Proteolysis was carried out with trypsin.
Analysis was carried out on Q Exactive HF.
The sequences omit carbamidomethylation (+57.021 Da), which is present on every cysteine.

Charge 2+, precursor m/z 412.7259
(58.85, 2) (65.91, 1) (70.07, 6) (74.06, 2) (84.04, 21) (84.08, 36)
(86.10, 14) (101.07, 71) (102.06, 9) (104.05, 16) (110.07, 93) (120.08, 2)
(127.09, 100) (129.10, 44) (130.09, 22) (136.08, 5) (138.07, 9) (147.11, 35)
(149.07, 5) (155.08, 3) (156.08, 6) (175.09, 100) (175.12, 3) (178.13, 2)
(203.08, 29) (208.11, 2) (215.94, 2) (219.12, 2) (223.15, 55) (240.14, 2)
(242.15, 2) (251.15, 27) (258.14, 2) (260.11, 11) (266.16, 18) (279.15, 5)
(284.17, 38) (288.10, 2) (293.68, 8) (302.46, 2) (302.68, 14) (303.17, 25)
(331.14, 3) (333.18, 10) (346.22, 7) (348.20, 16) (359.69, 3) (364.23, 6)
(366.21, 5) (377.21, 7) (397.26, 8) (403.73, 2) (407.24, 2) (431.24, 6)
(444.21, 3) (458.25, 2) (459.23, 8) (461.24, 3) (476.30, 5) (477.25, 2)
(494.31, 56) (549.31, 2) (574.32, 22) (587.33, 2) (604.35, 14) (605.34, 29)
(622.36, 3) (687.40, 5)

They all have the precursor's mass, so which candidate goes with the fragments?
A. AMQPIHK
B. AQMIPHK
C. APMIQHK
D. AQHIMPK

Which one? A, AMQPIHK.

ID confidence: 99%
What each peak is: imm P = 70.07; imm Q-NH3 = 84.04; imm K-NH3 = 84.08; imm L/I = 86.10; imm Q = 101.07; imm M = 104.05; imm H = 110.07; y1-H2O = 129.10; y1-NH3 = 130.09; y1 = 147.11; a2 = 175.09; b2 = 203.08; IH-CO internal = 223.15; IH internal = 251.15; MQ internal = 260.11; y2-H2O = 266.16; y2 = 284.17; y5-NH3 2+ = 303.17; b3 = 331.14; PIH internal = 348.20; y6 2+ = 377.21; y3 = 397.26; y4 = 494.31; y5-NH3 = 605.34; y5 = 622.36